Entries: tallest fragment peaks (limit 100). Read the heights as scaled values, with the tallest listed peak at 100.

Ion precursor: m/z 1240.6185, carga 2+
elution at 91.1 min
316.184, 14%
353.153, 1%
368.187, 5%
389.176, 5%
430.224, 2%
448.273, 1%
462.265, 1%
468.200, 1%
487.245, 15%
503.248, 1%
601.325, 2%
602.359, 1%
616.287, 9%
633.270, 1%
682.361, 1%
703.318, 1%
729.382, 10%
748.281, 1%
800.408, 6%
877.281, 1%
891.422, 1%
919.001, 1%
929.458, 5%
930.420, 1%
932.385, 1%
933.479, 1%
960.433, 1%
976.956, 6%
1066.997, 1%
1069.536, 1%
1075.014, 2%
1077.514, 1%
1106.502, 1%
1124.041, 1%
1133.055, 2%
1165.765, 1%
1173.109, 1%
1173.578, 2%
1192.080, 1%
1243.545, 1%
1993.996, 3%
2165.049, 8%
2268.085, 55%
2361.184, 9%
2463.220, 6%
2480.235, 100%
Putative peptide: VLPYQQDDFKGLFEALEGNPVT 0.99
Elemental formula: C114H170N26O36; Calculated mass: 2479.2271 Da; Error: -1.9 ppm; Intensity explained: 51%; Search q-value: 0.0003; Neutral mass: 2479.222 Da
Marked peaks: 316.18 (y3); 368.19 (internal-GNPV); 389.18 (internal-PYQ); 430.22 (y4); 487.25 (y5); 601.33 (b5); 616.29 (y6); 729.38 (b6); 800.41 (y8); 929.46 (y9); 1077.51 (y19-NH3(2+)); 1106.50 (b9); 1994.00 (b17); 2165.05 (b19); 2268.09 (y20); 2361.18 (b21)

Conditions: Digest: trypsin.